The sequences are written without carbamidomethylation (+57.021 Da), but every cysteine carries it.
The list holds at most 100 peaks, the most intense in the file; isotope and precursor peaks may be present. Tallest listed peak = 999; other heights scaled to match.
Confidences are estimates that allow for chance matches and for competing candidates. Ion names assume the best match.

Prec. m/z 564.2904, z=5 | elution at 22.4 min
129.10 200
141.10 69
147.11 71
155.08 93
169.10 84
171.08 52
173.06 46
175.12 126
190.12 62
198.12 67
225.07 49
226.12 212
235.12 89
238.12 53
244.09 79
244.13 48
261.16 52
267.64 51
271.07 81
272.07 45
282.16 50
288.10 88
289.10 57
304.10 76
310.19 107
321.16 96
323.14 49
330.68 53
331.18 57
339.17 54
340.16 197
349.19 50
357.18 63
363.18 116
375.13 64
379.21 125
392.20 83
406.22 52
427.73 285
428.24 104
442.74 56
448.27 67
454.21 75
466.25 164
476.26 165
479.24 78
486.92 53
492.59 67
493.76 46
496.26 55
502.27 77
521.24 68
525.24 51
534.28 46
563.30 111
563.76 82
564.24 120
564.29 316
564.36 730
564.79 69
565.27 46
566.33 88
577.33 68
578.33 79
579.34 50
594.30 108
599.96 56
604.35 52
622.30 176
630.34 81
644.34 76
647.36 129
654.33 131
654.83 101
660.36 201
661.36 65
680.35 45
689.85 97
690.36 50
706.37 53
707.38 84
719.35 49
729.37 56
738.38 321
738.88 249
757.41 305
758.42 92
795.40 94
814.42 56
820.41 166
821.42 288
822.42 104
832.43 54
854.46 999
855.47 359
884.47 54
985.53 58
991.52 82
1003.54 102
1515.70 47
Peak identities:
y8	854.46
y8 M+1	855.47
y14(2+)	738.38
y7	757.41
y8(2+)	427.73
y14(2+) M+1	738.88
internal-PQ	226.12
y6	660.36
internal-PQN	340.16
internal-PATSQH	622.30
internal-PHQI	476.26
y4	466.25
y12(2+)	654.33
b5	647.36
y1	175.12
y7(2+)	379.21
internal-PHQ	363.18
y8(2+) M+1	428.24
b9	1003.54
y12(2+) M+1	654.83
y13(2+)	689.85
y15(2+)	795.40
internal-PG	155.08
y7 M+1	758.42
internal-PH	235.12
internal-PA	169.10
y9	991.52
b5-NH3	630.34
b9(2+)	502.27
internal-TSQH	454.21
internal-PA-CO	141.10
y14(3+)	492.59
internal-PQ-CO	198.12
y6 M+1	661.36
internal-PAST	357.18
b9-H2O	985.53
b8-H2O(2+)	442.74
y14-H2O(2+)	729.37
y9(2+)	496.26
b8-H2O	884.47
y6(2+)	330.68
b3	406.22
b4(2+)	267.64
y5(2+)	282.16
y13(2+) M+1	690.36
b9-NH3(2+)	493.76
b4	534.28
First choice: [Carbamyl]-KPHQIPASTPQNPATSQHPPPPPGHR
Reliability: 99%
Formula: C123H189N41O36 | Matched intensity: 56% | Taxon: Homo sapiens | Stretches of unproven order: K1-H3, P6-T9, P10-Q11, T15-Q17, P23-H25

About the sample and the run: The sample was prepared from Homo sapiens. The proteins had been digested by trypsin. Method used for fragmentation: HCD.